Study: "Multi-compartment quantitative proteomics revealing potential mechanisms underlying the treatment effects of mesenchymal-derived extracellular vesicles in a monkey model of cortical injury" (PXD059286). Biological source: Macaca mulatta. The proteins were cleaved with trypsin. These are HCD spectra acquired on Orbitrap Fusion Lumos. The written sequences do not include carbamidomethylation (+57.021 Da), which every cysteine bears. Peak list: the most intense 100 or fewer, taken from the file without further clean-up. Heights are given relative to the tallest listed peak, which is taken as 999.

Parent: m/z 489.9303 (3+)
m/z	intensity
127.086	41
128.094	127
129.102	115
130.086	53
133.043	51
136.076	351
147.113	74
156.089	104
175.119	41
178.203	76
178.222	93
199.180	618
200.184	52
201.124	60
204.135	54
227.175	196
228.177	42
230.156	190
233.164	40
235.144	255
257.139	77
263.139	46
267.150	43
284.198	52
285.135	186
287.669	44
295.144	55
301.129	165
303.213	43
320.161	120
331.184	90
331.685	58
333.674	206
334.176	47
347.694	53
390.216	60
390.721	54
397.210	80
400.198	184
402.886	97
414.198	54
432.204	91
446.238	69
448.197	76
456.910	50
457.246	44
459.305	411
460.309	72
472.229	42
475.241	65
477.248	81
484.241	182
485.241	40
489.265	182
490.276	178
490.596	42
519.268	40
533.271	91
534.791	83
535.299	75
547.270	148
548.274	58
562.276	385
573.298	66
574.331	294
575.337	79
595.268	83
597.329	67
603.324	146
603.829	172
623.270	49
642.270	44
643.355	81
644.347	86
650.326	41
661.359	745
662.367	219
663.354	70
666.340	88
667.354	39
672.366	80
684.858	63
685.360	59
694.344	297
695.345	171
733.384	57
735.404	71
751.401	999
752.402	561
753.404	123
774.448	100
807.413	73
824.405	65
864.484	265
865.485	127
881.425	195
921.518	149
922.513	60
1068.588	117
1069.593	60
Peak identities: 129.102 y1-H2O; 130.086 y1-NH3; 136.076 imm(Y); 147.113 y1; 230.156 y4^2+; 235.144 a2; 263.139 b2; 287.669 y5^2+; 303.213 y2; 331.184 y6^2+; 331.685 y6^2+ 13C; 400.198 b3; 432.204 HFF internal; 448.197 YHF internal; 456.910 y11^3+; 457.246 y11^3+ 13C; 459.305 y4; 460.309 y4 13C; 519.268 a4; 534.791 y9^2+; 547.270 b4; 548.274 b4 13C; 574.331 y5; 575.337 y5 13C; 595.268 YHFF internal; 603.324 y10^2+; 603.829 y10^2+ 13C; 643.355 y6-H2O; 661.359 y6; 662.367 y6 13C; 666.340 a5; 684.858 y11^2+; 685.360 y11^2+ 13C; 694.344 b5; 695.345 b5 13C; 774.448 y7; 807.413 b6; 921.518 y8; 1068.588 y9; 1069.593 y9 13C
Leading candidate: VYHFFISDGVRK
Conf.: 0.99
Calculated mass: 1466.7670 Da
Precursor mass error: +1.4 ppm
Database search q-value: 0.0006
Measured neutral mass: 1466.769 Da
Cleavage: one end was not made by the enzyme
Order not fixed by the main ion series: G9-V10